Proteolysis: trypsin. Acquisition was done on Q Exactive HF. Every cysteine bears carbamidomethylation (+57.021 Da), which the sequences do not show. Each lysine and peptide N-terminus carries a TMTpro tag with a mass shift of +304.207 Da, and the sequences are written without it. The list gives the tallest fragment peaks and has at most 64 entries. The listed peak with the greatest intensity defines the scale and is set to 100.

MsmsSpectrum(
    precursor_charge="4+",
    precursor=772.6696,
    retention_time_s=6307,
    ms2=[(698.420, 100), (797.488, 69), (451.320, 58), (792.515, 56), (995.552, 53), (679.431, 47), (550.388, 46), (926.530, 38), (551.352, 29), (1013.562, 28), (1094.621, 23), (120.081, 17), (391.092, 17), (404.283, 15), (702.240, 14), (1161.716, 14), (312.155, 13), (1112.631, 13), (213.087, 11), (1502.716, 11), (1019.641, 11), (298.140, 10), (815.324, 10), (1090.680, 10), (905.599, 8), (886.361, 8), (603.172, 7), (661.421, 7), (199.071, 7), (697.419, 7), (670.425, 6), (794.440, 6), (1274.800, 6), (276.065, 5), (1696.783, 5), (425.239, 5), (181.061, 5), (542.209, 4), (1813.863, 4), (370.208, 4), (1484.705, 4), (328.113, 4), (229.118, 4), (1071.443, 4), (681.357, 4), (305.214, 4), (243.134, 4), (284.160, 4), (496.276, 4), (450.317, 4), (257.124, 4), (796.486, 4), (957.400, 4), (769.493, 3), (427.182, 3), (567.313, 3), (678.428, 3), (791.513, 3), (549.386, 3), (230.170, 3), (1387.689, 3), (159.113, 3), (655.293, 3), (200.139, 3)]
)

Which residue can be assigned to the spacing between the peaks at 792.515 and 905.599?
The residue matching the gap of 113.084 is leucine or isoleucine (L/I), residue mass 113.084.

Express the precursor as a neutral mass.
The calculation (m/z − 1.00728) × 4 returns 3086.649 Da.

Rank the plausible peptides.
1. VFFVESVCDDPDVIAANILEVK: 99%

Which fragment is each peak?
698.420 b3 | 797.488 b4 | 451.320 y1 | 792.515 y4 | 995.552 b6-18 | 679.431 y3 | 550.388 y2 | 926.530 b5 | 551.352 b2 | 1013.562 b6 | 1094.621 b7-18 | 120.081 imm F | 391.092 internal CDD | 404.283 b1 | 1161.716 y8 | 312.155 internal PDV | 1112.631 b7 | 213.087 internal DP | 1502.716 b10 | 1019.641 y6 | 1090.680 y7 | 905.599 y5 | 661.421 y3-18 | 670.425 a3 | 1274.800 y9 | 276.065 internal CD | 1696.783 b12-18 | 425.239 internal PDVI | 1813.863 b13 | 370.208 internal IAAN | 1484.705 b10-18 | 328.113 internal DDP | 229.118 internal VE | 305.214 intact tag | 243.134 internal LE | 496.276 internal PDVIA | 257.124 internal AAN | 769.493 a4 | 427.182 internal DPDV | 567.313 internal PDVIAA | 678.428 y10-18(2+) | 1387.689 b9

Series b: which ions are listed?
b1, b2, b3, b4, b5, b6, b7, b9, b10 and b13.

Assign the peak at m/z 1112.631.
Identity of m/z 1112.631: b7 - the first 7 residues (VFFVESV), charge 1+.

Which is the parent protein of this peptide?
6-phosphofructo-2-kinase/fructose-2,6-bisphosphatase 2 (Pfkfb2, Q9JJH5), residues 154 to 175.